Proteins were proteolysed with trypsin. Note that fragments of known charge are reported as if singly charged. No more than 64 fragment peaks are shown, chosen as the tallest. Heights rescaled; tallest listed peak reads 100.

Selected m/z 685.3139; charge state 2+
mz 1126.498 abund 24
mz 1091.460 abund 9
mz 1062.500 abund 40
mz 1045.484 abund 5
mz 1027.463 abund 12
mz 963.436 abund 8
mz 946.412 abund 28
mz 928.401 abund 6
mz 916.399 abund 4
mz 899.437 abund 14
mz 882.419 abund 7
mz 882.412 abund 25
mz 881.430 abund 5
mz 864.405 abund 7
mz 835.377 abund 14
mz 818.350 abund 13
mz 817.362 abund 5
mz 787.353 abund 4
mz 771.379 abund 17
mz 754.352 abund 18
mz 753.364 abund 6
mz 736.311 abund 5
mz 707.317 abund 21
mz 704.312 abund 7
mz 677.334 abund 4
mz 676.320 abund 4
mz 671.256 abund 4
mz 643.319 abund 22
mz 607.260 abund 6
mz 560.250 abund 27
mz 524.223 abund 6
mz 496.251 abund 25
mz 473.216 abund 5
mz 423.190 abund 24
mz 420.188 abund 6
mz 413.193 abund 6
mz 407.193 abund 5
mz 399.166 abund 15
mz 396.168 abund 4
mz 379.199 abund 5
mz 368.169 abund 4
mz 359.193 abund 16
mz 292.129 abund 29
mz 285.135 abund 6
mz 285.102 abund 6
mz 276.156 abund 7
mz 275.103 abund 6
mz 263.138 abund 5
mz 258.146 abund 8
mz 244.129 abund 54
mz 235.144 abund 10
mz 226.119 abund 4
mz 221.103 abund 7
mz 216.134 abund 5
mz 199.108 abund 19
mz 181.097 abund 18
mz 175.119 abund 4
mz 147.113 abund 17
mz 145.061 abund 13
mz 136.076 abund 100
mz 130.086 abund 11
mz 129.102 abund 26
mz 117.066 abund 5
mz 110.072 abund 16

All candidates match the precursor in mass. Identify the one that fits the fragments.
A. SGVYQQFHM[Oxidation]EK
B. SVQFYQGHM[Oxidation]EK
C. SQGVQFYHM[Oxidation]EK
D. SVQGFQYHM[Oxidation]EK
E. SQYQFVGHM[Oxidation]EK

The answer is A. Counting the matched b and y ions gives 11 for A, 5 for B, 4 for C, 4 for D and 5 for E.

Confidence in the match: 99%
Ion assignments:
| m/z | ion |
|---|---|
| 110.072 | immonium H |
| 117.066 | a2 |
| 129.102 | y1-H2O |
| 130.086 | y1-NH3 |
| 136.076 | immonium Y |
| 145.061 | b2 |
| 147.113 | y1 |
| 216.134 | a3 |
| 226.119 | b3-H2O |
| 235.144 | internal VY-CO |
| 244.129 | b3 |
| 258.146 | y2-H2O |
| 263.138 | internal VY |
| 276.156 | y2 |
| 285.102 | internal HM[Oxidation] |
| 285.135 | internal FH |
| 292.129 | internal YQ |
| 359.193 | y3-CH4SO |
| 379.199 | a4 |
| 407.193 | b4 |
| 413.193 | internal QFH |
| 420.188 | internal YQQ |
| 423.190 | y3 |
| 473.216 | y7-H2O 2+ |
| 496.251 | y4-CH4SO |
| 560.250 | y4 |
| 643.319 | y5-CH4SO |
| 707.317 | y5 |
| 771.379 | y6-CH4SO |
| 817.362 | y6-H2O |
| 818.350 | y6-NH3 |
| 835.377 | y6 |
| 899.437 | y7-CH4SO |
| 946.412 | y7-NH3 |
| 963.436 | y7 |
| 1062.500 | y8-CH4SO |
| 1126.498 | y8 |